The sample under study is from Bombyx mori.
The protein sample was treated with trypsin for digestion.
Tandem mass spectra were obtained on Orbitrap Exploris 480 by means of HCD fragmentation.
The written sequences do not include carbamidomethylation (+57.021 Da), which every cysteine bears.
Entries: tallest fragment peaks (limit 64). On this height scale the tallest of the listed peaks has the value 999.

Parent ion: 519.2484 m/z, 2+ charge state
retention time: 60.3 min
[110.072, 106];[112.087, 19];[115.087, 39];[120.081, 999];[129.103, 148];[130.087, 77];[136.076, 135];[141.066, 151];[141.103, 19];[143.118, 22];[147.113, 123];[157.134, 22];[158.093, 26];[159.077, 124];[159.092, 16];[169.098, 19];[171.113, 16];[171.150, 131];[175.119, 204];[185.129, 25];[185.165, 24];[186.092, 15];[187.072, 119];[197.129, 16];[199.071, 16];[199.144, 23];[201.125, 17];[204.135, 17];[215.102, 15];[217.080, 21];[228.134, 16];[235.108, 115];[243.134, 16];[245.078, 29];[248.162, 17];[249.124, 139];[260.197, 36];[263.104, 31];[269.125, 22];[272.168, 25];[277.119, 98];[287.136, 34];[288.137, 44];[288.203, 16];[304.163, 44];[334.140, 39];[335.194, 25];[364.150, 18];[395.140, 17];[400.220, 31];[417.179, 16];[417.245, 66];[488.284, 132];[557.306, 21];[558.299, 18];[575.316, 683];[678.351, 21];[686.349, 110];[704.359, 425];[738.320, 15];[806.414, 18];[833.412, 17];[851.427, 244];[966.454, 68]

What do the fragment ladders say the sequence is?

At charge 2+, a precursor m/z of 519.2484 gives a neutral mass of 1036.482 Da.

y-ion ladder, read starting at the C-terminus, from H2O plus a proton (19.018):
y1 175.119: +156.101 = R
y2 304.163: +129.044 = E
y3 417.245: +113.082 = L/I
y4 488.284: +71.039 = A
y5 575.316: +87.032 = S
y6 704.359: +129.043 = E
y7 851.427: +147.068 = F
y8 966.454: +115.027 = D
From the last y ion up to MH+: 71.04 = A

From the N-terminus, the b series, with one proton (1.007) as its origin:
b? 187.072: +186.065 = possibly W, or A + D, or E + G
b? 334.140: +147.068 = F

The match is the peptide ADFESALER. Its calculated mass is 1036.483 Da. These steps cannot tell L from I.

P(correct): 99%
Peaks accounted for:
mz,ion
120.081,imm F
575.316,y5
704.359,y6
851.427,y7
175.119,y1
249.124,int. FE-28
488.284,y4
159.077,a2
187.072,b2
235.108,int. DF-28
686.349,y6-18
277.119,int. FE
966.454,y8
417.245,y3
304.163,y2
334.140,b3
287.136,y2-17
400.220,y3-17
263.104,int. DF
158.093,y1-17
185.129,int. AL
157.134,int. AL-28
557.306,y5-18
112.087,imm R-17
364.150,int. FES
833.412,y7-18
243.134,int. LE